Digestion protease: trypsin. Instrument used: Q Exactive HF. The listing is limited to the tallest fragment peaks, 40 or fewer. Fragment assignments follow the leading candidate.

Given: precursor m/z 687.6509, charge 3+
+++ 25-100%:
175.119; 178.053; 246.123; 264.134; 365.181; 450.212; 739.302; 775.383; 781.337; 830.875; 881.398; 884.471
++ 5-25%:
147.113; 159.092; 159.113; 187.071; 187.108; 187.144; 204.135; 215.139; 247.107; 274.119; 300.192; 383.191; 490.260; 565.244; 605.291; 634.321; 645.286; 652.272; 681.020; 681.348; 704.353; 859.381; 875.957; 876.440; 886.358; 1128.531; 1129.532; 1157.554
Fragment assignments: 175.119 = y(1), 450.212 = y(4), 565.244 = y(5), 652.272 = y(6), 739.302 = y(7), 781.337 = y(13) 2+, 830.875 = y(14) 2+, 881.398 = y(15) 2+, 187.071 = b(2), 274.119 = y(5)-H2O 2+, 383.191 = b(4)-H2O, 1157.554 = b(10)-H2O, 187.144 = internal LT-CO, 215.139 = internal LT
Candidate peptides:
1. EGLTVFRDQEFSSDMGSR (confidence 99%)
Mods: none
Error: +1.9 ppm
Bonds covered: 9 of 17